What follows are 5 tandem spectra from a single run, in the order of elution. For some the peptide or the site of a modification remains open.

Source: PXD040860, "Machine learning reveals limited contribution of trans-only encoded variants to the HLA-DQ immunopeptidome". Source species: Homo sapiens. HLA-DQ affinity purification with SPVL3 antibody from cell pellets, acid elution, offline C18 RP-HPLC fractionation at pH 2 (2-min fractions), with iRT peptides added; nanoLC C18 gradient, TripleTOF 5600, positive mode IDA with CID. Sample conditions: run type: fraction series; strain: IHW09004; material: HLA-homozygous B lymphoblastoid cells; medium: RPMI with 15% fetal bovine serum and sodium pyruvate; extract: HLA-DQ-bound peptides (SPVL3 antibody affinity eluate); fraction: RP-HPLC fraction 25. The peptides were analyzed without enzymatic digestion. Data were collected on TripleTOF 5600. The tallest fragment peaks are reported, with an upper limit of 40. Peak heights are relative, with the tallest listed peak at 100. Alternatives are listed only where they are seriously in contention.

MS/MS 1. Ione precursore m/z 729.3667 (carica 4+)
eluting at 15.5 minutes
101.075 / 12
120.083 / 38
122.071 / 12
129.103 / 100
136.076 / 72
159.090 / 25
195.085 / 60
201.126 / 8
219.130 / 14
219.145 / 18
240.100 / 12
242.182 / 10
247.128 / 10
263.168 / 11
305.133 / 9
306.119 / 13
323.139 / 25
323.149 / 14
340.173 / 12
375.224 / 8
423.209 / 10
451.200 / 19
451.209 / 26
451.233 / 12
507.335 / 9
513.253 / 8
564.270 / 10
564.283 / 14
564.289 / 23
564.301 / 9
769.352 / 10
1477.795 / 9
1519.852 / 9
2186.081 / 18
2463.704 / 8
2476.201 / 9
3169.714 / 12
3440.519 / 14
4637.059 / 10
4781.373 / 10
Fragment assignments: nothing assigned
Top candidate: no confident match
Precursor neutral mass: 2913.438 Da

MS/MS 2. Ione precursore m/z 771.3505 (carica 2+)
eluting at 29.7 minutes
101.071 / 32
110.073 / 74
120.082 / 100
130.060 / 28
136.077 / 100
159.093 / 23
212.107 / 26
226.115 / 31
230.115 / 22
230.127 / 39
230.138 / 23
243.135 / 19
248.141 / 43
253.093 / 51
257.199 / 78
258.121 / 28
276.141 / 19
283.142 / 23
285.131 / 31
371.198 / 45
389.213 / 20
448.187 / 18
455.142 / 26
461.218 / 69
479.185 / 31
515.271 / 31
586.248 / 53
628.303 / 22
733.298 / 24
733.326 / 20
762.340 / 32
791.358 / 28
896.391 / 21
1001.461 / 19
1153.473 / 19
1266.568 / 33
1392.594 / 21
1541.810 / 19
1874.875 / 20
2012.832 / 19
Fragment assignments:
a1	101.071
imm. H	110.073
imm. F	120.082
imm. Y	136.077
LE internal	243.135
a2	248.141
HD internal	253.093
b2-H2O	258.121
b2	276.141
FH internal	285.131
b3-H2O	371.198
b3	389.213
y5	586.248
b5-H2O	628.303
y6	733.326
precursor-H2O++	762.340
b6-H2O	791.358
y7	896.391
y9	1153.473
y10	1266.568
b11-H2O	1392.594
Top candidate: QFLEQYFHDSDL
How sure: highly likely
Close rivals: none found
Modified residues: none
Matched intensity: 59%
Protein match: Tripeptidyl-peptidase 1 (TPP1, O14773)
Precursor neutral mass: 1540.686 Da
Order taken from the database: Q1-F2, E4-Q5, H8-L12

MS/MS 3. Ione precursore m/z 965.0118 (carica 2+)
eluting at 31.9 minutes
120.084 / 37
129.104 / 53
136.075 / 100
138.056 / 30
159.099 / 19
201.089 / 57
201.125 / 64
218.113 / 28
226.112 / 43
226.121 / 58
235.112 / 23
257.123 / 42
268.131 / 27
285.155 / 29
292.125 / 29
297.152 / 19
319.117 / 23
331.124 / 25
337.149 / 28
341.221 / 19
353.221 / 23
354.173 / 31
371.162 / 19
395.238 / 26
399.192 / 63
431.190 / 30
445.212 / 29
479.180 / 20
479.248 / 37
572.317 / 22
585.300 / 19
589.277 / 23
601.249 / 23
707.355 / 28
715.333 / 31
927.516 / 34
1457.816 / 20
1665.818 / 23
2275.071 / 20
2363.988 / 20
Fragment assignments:
y2-NH3	201.089
y2	218.113
b5	572.317
b8	927.516
Top candidate: LKSQDLELSWNLNGLQA
How sure: about even
Close rivals: none found
Precursor neutral mass: 1928.009 Da

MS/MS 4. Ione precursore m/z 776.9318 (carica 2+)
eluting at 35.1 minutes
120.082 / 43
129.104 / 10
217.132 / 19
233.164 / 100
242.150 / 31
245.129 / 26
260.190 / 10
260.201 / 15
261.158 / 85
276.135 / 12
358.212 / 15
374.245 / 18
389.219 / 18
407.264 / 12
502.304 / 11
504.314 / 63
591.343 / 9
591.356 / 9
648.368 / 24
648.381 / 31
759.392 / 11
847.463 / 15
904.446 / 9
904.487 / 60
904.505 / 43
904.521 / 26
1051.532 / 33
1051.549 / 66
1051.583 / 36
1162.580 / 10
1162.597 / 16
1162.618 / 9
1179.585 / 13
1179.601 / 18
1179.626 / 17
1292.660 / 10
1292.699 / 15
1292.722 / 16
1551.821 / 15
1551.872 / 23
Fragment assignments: nothing assigned
Top candidate: no peptide assigned
Precursor neutral mass: 1551.849 Da

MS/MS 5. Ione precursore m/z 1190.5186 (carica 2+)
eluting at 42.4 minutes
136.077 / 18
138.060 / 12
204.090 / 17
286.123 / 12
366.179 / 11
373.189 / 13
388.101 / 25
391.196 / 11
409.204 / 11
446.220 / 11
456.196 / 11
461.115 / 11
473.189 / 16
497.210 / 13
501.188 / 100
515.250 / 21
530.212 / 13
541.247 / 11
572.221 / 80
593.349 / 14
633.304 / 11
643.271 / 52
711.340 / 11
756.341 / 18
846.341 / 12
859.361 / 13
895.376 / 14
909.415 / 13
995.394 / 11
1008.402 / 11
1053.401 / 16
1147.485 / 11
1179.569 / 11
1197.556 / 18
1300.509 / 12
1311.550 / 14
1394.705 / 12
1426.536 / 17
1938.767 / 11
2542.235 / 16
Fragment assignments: nothing assigned
Top candidate: not identified
Precursor neutral mass: 2379.023 Da